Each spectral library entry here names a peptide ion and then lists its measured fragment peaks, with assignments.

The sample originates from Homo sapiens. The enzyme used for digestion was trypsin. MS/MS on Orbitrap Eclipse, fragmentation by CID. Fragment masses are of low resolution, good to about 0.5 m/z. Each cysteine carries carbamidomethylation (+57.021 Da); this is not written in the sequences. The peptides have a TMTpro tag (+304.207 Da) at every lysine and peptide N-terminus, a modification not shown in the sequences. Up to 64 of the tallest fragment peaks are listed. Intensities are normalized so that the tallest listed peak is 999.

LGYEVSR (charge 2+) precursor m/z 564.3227
175.17 / 70 y1; 230.18 / 82; 245.15 / 74 y2-NH3; 305.26 / 89; 361.22 / 430 y3; 388.26 / 71
390.29 / 87 a1; 418.32 / 281 b1; 433.31 / 87; 450.14 / 123; 451.30 / 538; 452.29 / 110
475.29 / 110 b2; 479.40 / 162; 487.94 / 71; 490.41 / 90 y4; 505.57 / 73; 514.59 / 126
515.44 / 70; 520.52 / 84; 528.96 / 81; 531.96 / 712; 532.89 / 186; 534.07 / 66
536.23 / 82; 538.28 / 128; 539.48 / 93; 540.53 / 85; 541.48 / 101; 542.97 / 384
543.71 / 123; 546.36 / 295; 547.52 / 194; 548.40 / 125; 549.38 / 158; 552.23 / 236
553.05 / 77; 555.35 / 936 precursor-H2O^2; 556.59 / 86; 614.34 / 71; 620.69 / 97; 638.35 / 85 b3
674.61 / 68; 702.49 / 79; 707.50 / 68; 710.34 / 457 y6; 711.30 / 123 y6 iso1; 766.40 / 130
767.45 / 905 b4; 768.55 / 240 b4 iso1; 865.41 / 81; 866.50 / 452 b5; 867.52 / 68 b5 iso1; 898.43 / 199
953.53 / 241 b6; 966.50 / 404; 967.46 / 648; 968.46 / 453; 969.48 / 360; 970.51 / 556
971.50 / 690; 972.52 / 999; 973.54 / 805; 974.57 / 146
Match probability: 0.95

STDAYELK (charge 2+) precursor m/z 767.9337
230.11 / 13; 305.22 / 14; 392.20 / 31 b1; 451.30 / 133 y1; 452.32 / 16 y1 iso1; 493.23 / 15 b2
564.38 / 165 y2; 565.39 / 21 y2 iso1; 607.39 / 18; 608.31 / 314 b3; 609.31 / 48 b3 iso1; 653.36 / 15
675.51 / 14; 679.33 / 76 b4; 680.34 / 19 b4 iso1; 693.39 / 112 y3; 694.38 / 32 y3 iso1; 724.42 / 17
736.07 / 43; 736.93 / 13; 744.98 / 21; 745.98 / 42; 749.68 / 35; 750.42 / 22
758.98 / 109 precursor-H2O^2; 814.39 / 14; 841.53 / 15; 842.40 / 105 b5; 843.44 / 23 b5 iso1; 856.45 / 77 y4
857.45 / 16 y4 iso1; 926.50 / 18; 927.51 / 291 y5; 928.53 / 78 y5 iso1; 943.39 / 14; 971.43 / 192 b6
972.41 / 49 b6 iso1; 1042.51 / 34 y6; 1056.44 / 14; 1071.63 / 23; 1072.74 / 30; 1073.71 / 24
1074.58 / 18; 1084.48 / 160 b7; 1085.56 / 48 b7 iso1; 1143.54 / 69 y7; 1144.56 / 20 y7 iso1; 1230.56 / 46
1231.62 / 14; 1287.60 / 16; 1305.64 / 109; 1306.67 / 34; 1360.68 / 31; 1361.63 / 50
1373.69 / 15; 1374.68 / 20; 1375.71 / 14; 1376.73 / 19; 1377.69 / 60; 1378.68 / 999
1379.64 / 350; 1380.71 / 46; 1381.54 / 16; 1406.66 / 36
Match probability: 0.99